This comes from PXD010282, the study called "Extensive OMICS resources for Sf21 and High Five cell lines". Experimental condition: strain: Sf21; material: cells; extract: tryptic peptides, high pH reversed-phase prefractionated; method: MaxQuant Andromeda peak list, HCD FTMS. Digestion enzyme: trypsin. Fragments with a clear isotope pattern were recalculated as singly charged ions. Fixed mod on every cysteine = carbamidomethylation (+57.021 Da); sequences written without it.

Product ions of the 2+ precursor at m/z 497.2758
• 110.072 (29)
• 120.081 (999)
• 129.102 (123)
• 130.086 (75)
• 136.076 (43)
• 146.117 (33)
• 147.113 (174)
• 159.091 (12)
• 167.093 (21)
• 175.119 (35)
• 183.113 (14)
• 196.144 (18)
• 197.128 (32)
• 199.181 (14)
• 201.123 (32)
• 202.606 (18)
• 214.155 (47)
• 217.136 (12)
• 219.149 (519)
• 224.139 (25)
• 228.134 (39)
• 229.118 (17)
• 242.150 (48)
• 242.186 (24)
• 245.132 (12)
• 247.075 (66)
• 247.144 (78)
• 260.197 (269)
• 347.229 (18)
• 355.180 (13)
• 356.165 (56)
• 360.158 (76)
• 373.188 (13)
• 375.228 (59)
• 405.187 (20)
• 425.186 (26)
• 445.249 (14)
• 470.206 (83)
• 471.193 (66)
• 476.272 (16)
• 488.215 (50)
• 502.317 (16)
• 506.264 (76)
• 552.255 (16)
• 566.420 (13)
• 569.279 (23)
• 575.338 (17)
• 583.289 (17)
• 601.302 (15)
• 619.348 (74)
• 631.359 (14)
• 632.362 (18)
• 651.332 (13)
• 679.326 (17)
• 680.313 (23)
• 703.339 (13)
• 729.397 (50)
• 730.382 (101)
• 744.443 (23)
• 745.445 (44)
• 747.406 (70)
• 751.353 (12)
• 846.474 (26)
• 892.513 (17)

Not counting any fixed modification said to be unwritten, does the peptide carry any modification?
No, there is none to report.

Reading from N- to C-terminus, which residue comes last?
Lysine, written K.

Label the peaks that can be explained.
m/z 120.081: Imm-F
m/z 129.102: y(1)-18
m/z 130.086: y(1)-17
m/z 147.113: y(1)
m/z 201.123: internal-DI-28
m/z 214.155: internal-QL-28
m/z 217.136: internal-LM-28
m/z 219.149: a(2)
m/z 228.134: internal-VQ
m/z 229.118: internal-DI
m/z 242.150: internal-QL
m/z 242.186: y(2)-18
m/z 245.132: internal-LM
m/z 247.075: internal-MD
m/z 247.144: b(2)
m/z 260.197: y(2)
m/z 360.158: internal-LMD
m/z 373.188: internal-QLM
m/z 488.215: internal-QLMD
m/z 506.264: y(4)
m/z 619.348: y(5)
m/z 729.397: y(6)-18
m/z 730.382: y(6)-17
m/z 747.406: y(6)
m/z 846.474: y(7)

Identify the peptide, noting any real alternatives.
FVQLMDIK, probability 99%

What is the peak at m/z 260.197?
The ion observed at m/z 260.197 is y(2). It represents the last 2 residues (IK), charge 1+.

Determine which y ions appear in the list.
y1, y2, y4, y5, y6 and y7.